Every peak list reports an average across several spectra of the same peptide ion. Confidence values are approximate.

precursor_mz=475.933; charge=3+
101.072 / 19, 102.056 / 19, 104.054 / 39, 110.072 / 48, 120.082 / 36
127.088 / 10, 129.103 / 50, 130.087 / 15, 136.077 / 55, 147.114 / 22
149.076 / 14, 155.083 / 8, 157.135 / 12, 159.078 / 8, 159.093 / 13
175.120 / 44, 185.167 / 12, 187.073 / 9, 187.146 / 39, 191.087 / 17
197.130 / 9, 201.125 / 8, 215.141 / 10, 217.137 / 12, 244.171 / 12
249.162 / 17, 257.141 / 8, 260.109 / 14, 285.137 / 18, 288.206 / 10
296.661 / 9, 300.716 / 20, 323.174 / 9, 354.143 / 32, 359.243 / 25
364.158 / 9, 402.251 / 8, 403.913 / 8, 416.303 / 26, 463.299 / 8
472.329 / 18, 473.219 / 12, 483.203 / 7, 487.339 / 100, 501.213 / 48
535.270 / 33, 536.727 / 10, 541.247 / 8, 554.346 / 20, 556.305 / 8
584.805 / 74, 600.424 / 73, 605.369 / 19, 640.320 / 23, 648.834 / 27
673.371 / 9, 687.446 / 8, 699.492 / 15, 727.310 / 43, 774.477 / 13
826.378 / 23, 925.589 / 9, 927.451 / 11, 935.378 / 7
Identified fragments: E immonium at 102.056, H immonium at 110.072, F immonium at 120.082, y_1-H2O at 129.103, y_1-NH3 at 130.087, y_1 at 147.114, y_4(2+) at 244.171, int HF-CO at 257.141, int HF at 285.137, y_5(2+) at 300.716, b_3 at 354.143, b_6(2+) at 364.158, y_10(3+) at 403.913, y_3 at 416.303, y_8(2+) at 463.299, a_4 at 473.219, b_4-H2O at 483.203, y_4 at 487.339, b_4 at 501.213, y_5 at 600.424, y_10(2+) at 605.369, y_6 at 699.492, b_6 at 727.310, b_7 at 826.378, y_8 at 925.589
Best candidate: TDHFPEVLALRK (prob. 99%)
Calculated monoisotopic mass: 1424.7776 Da; Intensity explained: 49%; Backbone bonds with an ion: 8 of 11; Stretches of unproven order: T1-D2, P5-E6, L10-R11

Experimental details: Source organism: Escherichia coli. For these spectra the fragmentation method was HCD.